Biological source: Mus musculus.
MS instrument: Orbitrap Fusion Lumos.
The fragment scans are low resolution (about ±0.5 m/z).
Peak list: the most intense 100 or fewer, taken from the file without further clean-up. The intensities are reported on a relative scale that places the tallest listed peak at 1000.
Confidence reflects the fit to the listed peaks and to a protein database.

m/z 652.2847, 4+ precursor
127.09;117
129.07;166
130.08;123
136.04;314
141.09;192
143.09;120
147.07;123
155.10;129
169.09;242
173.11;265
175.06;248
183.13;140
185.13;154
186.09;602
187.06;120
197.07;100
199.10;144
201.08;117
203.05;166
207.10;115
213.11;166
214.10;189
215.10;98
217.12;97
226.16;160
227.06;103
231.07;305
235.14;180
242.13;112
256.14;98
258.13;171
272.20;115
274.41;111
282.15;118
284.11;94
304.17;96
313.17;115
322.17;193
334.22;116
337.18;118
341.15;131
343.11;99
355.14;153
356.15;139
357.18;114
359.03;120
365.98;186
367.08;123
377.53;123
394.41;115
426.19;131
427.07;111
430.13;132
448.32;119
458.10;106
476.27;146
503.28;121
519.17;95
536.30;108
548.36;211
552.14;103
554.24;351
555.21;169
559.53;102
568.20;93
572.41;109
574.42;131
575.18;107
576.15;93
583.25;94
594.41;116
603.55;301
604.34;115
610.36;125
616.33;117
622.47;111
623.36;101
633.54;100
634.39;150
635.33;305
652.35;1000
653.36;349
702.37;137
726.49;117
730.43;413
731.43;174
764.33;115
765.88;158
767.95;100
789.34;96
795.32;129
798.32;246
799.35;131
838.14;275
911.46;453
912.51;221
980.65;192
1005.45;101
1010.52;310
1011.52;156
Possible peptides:
1) NVTESS[+79.9663]SFSGGDNPHVLYSPEFR (confidence 0.25)
2) NVTES[+79.9663]SSFSGGDNPHVLYSPEFR (confidence 0.25)
3) NVTESSS[+79.9663]FSGGDNPHVLYSPEFR (confidence 0.20)
4) NVT[+79.9663]ESSSFSGGDNPHVLYSPEFR (confidence 0.20)
The fragments leave the site open.
Protein: Myelin-associated glycoprotein (Mag, P20917) | Location: 541-563 | Organism: Mus musculus
Peaks accounted for, taking the likeliest candidate:
175.06,y1
322.17,y2
548.36,y4
635.33,y5
798.32,y6
911.46,y7
1010.52,y8
765.88,y13^2+
838.14,y15^2+
214.10,b2
730.43,b14^2+
304.17,y2-H2O
197.07,b2-NH3
426.19,b4-H2O
186.09,a2
503.28,a5
136.04,imm(Y)
912.51,y7 13C
1011.52,y8 13C